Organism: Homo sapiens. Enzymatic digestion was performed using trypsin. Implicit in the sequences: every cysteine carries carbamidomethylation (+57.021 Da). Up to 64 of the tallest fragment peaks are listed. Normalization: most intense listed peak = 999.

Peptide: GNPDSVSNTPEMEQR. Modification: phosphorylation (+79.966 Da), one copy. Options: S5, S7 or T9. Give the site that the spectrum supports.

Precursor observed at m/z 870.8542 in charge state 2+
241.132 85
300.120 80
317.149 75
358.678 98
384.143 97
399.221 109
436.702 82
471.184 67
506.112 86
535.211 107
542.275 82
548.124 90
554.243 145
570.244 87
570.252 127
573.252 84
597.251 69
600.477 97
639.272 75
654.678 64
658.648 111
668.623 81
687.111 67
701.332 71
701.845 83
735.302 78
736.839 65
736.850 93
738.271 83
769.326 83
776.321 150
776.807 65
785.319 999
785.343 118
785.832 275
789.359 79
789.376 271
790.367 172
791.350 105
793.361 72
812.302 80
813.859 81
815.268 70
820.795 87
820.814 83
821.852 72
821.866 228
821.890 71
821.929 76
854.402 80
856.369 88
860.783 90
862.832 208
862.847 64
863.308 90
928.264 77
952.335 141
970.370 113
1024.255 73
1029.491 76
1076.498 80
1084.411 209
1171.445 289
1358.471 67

y7 at 970.370 and y8 at 1084.411: consistent with T9, not with S7. The ion evidence from b6 at 570.252, y8 at 1084.411 and y9 at 1171.445 matches a modified T9 and not a modification on S5. GNPDSVSNT[+79.9663]PEMEQR, with T9 as the site.

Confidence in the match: 0.99
Fragment assignments:
m/z 789.359: y6
m/z 970.370: y7
m/z 1084.411: y8
m/z 1171.445: y9
m/z 785.319: y13++
m/z 471.184: b5
m/z 570.252: b6
m/z 952.335: b9
m/z 436.702: y7-H3PO4++
m/z 776.321: y13-H2O++
m/z 776.807: y13-NH3++
m/z 639.272: b7-H2O
m/z 241.132: a3
m/z 821.866: parent-H3PO4++
m/z 300.120: int PDS